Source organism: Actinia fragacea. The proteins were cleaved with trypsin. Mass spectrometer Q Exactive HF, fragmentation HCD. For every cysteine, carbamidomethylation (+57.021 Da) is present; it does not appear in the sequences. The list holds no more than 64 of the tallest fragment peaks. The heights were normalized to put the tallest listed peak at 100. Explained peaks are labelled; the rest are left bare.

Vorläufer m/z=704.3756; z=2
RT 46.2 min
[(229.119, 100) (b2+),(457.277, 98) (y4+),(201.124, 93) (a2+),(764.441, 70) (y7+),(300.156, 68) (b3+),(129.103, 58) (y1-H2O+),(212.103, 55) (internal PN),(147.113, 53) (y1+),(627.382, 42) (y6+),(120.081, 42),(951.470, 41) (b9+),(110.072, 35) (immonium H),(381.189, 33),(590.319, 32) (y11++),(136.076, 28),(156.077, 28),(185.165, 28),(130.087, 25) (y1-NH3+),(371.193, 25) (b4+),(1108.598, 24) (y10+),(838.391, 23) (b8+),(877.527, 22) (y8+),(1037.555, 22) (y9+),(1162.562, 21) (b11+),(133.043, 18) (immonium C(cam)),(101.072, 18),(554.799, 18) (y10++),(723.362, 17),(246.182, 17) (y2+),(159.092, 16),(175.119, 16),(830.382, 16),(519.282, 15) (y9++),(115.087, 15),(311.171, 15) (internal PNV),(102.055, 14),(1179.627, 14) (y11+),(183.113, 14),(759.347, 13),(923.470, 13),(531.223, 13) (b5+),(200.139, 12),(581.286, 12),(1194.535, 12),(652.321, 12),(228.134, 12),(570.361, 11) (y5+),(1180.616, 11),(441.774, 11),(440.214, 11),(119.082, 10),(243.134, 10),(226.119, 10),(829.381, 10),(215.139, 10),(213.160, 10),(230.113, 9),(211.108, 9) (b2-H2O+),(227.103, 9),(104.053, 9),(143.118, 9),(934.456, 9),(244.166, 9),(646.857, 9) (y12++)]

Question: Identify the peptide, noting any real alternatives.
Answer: DLAACIHGLPNVK
Match probability: 0.99

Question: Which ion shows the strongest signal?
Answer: m/z: 229.119 | Ion: b2+ | Description: the first 2 residues (DL), charge 1+